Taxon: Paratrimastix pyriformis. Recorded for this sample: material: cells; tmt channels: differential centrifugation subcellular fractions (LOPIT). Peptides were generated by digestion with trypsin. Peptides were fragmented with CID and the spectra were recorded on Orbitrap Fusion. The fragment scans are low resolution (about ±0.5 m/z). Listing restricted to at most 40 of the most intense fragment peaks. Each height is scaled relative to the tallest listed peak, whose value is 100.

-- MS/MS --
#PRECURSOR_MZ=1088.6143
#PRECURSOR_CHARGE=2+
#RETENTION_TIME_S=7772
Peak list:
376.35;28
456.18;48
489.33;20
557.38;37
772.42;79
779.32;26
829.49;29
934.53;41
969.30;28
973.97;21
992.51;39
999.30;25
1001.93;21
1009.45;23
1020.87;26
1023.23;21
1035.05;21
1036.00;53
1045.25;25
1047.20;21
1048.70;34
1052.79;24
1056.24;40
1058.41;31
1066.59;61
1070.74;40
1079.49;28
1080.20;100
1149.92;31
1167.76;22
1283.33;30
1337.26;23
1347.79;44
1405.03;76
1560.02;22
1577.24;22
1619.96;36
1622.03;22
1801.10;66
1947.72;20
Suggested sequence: (tmt)-LLTTNGPTNTWMQIK(tmt) (confident)
PTMs: a TMT 6/10/11-plex tag on the N-terminus and a TMT 6/10/11-plex tag on K15; Chemical formula: C92[13C]8H164N22[15N]2O27S; Mass error: +0.6 ppm; Explained intensity: 46%; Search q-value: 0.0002; Organism: Paratrimastix pyriformis; Neutral mass: 2175.214 Da; Order not shown by the fragments: L1-L2, T4-N5, P7-T8, W11-M12
Fragment assignments:
y1: 376.35
b2: 456.18
y2: 489.33
b3: 557.38
b5: 772.42
b6: 829.49
y5: 934.53
y6: 1036.00
prec-H2O++: 1079.49
y7: 1149.92
y9: 1347.79
y10: 1405.03
b12: 1560.02
y12: 1619.96
b14: 1801.10